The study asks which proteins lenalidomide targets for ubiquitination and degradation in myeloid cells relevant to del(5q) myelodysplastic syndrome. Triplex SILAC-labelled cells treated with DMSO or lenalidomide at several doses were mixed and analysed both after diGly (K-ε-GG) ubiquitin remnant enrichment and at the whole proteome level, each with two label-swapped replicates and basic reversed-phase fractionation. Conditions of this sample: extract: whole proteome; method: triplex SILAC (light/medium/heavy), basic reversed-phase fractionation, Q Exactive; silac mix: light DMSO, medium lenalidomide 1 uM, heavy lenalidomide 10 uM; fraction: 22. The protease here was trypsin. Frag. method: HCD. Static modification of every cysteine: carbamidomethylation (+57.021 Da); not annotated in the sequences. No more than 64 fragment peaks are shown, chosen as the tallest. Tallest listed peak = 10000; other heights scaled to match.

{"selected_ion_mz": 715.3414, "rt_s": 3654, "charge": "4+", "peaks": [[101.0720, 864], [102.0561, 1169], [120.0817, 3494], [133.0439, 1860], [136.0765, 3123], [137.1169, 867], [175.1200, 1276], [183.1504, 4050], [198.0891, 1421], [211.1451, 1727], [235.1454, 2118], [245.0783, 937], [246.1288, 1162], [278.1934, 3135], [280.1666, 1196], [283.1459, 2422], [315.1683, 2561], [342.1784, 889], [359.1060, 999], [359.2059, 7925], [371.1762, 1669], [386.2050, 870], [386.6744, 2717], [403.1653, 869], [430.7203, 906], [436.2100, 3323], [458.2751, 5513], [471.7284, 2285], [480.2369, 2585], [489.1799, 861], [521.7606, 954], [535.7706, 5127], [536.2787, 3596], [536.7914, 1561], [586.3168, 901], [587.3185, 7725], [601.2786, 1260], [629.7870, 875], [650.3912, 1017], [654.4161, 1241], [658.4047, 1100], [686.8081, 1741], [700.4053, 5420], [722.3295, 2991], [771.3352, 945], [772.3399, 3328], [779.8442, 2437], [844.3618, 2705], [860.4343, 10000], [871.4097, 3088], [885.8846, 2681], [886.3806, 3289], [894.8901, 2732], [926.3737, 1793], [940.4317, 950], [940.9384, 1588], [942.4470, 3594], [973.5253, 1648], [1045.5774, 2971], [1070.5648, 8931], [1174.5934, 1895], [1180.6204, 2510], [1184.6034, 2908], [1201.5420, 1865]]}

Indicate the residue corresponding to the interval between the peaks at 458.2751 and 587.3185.
The peaks are 129.0434 apart, matching glutamate (E) with residue mass 129.0426.

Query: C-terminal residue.
Arginine, R.

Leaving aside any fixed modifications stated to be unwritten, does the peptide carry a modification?
Modifications to report: none.

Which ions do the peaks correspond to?
y1 175.1200, y3 359.2059, y4 458.2751, y5 587.3185, y6 700.4053, y7 860.4343, y7 2+ 430.7203, y8 973.5253, y9 1070.5648, y10 2+ 586.3168, b4 480.2369, b6 772.3399, b6 2+ 386.6744, b7 871.4097, b7 2+ 436.2100, b8 942.4470, b8 2+ 471.7284, b10 1201.5420, b10 2+ 601.2786, b11 2+ 629.7870, b12 2+ 686.8081, b13 2+ 722.3295, b14 2+ 779.8442, b15 2+ 844.3618, b16 2+ 894.8901, y3-NH3 342.1784, b14-NH3 2+ 771.3352, b16-H2O 2+ 885.8846, b16-NH3 2+ 886.3806, PI-CO internal 183.1504, PI internal 211.1451, DE internal 245.0783, PIC internal 371.1762, CLE internal 403.1653, immonium Q 101.0720, immonium E 102.0561, immonium C(cam) 133.0439, immonium Y 136.0765

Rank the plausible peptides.
- RAHDYEVAQMGNADETPICLEVPSR: 99%

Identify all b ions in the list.
b4, b6, b7, b8, b10, b11, b12, b13, b14, b15 and b16.

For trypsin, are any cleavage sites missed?
1, after R1.